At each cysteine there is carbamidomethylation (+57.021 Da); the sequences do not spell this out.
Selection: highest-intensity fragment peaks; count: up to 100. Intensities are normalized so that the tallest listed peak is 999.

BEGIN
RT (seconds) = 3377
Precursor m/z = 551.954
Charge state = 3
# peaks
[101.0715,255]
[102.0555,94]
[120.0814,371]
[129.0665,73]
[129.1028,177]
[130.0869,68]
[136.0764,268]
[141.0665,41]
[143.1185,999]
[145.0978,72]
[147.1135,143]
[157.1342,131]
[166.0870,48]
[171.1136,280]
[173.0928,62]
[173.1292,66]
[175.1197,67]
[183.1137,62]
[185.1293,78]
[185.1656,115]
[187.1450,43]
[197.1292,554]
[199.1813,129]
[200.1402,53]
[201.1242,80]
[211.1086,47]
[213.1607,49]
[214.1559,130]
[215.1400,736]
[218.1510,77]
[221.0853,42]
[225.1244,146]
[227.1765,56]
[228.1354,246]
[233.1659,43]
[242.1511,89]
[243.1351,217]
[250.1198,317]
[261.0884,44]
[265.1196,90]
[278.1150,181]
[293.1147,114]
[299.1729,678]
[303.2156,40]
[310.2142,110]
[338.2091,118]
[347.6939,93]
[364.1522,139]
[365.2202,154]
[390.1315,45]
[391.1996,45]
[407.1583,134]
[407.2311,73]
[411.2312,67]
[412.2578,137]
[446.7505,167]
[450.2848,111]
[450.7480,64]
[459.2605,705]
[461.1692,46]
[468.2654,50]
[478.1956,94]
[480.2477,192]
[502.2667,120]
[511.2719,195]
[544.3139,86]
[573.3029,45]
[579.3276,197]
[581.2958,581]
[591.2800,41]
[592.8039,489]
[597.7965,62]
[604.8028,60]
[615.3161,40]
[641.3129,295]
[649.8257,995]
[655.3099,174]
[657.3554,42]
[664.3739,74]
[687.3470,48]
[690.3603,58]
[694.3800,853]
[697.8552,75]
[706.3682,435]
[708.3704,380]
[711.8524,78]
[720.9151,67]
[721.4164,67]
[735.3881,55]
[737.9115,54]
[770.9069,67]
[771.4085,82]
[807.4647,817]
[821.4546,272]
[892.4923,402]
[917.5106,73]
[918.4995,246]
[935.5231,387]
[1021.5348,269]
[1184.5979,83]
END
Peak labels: none
Likeliest peptide: unknown
Measured neutral mass: 1652.840 Da

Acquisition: Conditions of this sample: organism: mouse cecal microbiota; treatment: 100% U-13C glucose labelling; medium: deoxygenated M9 medium with 0.3 g/L sodium thioglycolate; setting: anaerobic incubation. Proteolytic enzyme: trypsin. The measurements used Orbitrap Fusion Lumos as the mass spectrometer and HCD for fragmentation.